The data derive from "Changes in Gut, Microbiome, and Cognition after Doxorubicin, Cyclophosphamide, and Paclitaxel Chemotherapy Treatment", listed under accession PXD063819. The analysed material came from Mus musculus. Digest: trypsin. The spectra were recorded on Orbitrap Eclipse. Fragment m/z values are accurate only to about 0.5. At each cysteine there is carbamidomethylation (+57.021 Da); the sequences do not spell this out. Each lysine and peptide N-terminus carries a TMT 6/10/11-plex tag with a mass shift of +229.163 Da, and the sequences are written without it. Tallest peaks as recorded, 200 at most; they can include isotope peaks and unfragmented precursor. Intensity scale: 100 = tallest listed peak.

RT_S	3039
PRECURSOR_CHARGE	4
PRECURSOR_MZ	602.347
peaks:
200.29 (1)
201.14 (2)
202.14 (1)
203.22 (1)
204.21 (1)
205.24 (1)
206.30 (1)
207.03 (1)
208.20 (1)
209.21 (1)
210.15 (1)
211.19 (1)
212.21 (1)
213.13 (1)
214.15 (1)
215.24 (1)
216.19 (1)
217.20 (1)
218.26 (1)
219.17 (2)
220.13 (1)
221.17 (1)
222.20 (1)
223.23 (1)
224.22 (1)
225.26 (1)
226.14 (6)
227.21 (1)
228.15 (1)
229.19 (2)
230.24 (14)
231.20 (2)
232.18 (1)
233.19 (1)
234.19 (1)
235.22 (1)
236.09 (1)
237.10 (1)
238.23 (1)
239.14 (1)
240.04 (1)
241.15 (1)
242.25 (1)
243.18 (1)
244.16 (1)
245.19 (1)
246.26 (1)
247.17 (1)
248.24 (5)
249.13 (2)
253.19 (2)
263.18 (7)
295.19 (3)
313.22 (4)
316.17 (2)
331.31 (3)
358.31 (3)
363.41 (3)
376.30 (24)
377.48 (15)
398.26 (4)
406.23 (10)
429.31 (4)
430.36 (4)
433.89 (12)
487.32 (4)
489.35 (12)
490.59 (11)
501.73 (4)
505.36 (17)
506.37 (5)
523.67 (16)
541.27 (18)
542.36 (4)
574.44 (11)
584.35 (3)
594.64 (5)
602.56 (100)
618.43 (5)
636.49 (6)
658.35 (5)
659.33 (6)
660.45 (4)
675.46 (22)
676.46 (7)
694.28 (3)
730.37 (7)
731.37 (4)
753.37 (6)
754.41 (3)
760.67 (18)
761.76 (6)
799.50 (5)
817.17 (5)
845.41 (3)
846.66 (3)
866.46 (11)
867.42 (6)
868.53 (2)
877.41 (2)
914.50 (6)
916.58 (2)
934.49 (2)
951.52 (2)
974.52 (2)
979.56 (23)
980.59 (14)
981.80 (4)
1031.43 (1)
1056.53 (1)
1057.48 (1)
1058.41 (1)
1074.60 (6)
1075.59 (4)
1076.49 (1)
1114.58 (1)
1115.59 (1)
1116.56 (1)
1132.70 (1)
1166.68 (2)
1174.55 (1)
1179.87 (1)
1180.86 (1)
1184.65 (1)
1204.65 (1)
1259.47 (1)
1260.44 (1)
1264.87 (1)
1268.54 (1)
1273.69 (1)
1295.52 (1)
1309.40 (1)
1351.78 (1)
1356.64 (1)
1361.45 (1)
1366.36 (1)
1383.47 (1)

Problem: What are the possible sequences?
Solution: AEEGHLIPQSLDLVGLEK (confidence 0.99)

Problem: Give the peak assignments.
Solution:
mz,ion
253.19,y2++
358.31,y1-H2O
376.30,y1
430.36,b2
433.89,b6++
487.32,y2-H2O
505.36,y2
506.37,y2 13C
541.27,b3-H2O
542.36,b3-H2O 13C
618.43,y3
675.46,y4
676.46,y4 13C
753.37,b5
754.41,b5 13C
760.67,b12++
817.17,b13++
866.46,b6 or b14++
979.56,b7
980.59,b7 13C
1204.65,b9

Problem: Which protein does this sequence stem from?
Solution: Tyrosyl-DNA phosphodiesterase 2 (Tdp2, Q9JJX7), residues 332 to 349.

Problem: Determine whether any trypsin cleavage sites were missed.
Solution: No site was missed.